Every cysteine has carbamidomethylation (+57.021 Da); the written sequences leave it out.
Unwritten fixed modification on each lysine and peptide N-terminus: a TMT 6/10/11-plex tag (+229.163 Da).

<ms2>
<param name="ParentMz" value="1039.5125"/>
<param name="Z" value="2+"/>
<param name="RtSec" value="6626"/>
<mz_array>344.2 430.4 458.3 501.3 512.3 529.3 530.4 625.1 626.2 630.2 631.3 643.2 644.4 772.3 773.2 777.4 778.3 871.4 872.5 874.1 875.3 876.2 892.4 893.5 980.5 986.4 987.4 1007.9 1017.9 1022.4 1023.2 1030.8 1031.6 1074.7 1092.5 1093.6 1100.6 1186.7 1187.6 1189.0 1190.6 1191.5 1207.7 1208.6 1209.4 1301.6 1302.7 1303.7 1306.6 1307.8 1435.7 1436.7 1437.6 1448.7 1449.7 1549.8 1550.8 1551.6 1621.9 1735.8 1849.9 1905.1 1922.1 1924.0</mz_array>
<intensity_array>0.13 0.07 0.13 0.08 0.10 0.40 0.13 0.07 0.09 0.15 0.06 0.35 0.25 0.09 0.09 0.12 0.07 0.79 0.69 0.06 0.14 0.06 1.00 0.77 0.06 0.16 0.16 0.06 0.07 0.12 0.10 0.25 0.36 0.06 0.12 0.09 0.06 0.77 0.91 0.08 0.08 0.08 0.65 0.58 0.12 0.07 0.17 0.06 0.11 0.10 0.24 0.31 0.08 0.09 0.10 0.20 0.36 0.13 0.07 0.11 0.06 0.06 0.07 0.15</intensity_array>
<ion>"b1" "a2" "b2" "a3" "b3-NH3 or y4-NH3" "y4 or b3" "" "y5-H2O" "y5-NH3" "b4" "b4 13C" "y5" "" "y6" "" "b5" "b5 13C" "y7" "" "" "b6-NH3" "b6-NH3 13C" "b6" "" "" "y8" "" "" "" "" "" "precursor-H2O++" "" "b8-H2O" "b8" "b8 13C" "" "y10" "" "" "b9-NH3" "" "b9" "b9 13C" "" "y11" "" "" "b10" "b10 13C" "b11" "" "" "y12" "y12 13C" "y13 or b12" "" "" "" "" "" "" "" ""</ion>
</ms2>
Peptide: NNATFDSIDVENPAWR
Reliability: 0.99
Runners-up: -
Mods: only the fixed ones
Chemical formula: C88[13C]4H137N24[15N]O30
Calculated mass: 2077.0068 Da
Precursor error: +1.8 ppm
Matched intensity: 57%
Cleavages seen: 9 of 15
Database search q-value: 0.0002
Taxon: Paratrimastix pyriformis
Neutral mass: 2077.010 Da
Order not shown by the fragments: A3-T4, S7-I8, N12-R16

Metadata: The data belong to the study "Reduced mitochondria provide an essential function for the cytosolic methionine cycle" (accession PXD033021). Species of origin: Paratrimastix pyriformis. Enzyme: trypsin. Acquired on Orbitrap Fusion with CID. Fragments were measured at unit resolution, so match them within 0.5 m/z.